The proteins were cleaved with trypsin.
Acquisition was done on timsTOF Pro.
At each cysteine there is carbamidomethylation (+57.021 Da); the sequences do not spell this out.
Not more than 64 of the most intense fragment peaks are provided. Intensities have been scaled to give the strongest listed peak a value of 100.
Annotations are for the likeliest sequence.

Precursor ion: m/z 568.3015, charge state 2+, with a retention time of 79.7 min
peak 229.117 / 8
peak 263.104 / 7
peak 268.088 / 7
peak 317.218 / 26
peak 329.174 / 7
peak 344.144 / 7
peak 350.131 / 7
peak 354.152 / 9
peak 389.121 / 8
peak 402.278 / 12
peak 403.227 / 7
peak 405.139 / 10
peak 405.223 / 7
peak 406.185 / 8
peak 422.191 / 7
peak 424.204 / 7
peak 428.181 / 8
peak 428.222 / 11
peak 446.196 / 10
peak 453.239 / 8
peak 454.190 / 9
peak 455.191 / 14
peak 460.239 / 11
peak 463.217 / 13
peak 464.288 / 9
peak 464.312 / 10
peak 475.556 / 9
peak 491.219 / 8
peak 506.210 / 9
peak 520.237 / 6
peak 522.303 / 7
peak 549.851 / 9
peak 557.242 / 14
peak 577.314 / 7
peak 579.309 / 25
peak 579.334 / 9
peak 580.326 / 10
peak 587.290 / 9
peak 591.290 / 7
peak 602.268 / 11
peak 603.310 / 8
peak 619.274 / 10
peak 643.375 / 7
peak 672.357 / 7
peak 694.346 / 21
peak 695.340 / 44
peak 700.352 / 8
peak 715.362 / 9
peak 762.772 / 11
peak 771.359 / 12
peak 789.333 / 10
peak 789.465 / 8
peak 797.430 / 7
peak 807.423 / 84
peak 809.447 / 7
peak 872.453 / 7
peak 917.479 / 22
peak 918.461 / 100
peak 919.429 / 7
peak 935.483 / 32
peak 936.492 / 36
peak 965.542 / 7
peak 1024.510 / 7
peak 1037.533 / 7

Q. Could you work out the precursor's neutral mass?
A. 1134.588 Da = 2 × (m/z − 1.00728).

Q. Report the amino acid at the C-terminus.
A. It is lysine (K).

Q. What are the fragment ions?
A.
- 918.461: y8-NH3
- 807.423: y7
- 936.492: y8 isotope
- 935.483: y8
- 317.218: y3
- 579.309: y5
- 917.479: y8-H2O
- 694.346: y6
- 464.288: y4
- 344.144: int LDD

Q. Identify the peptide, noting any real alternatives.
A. SLQLDDFLGK (very high)

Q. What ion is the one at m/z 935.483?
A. The ion y8 accounts for m/z 935.483: the last 8 residues (QLDDFLGK), charge 1+.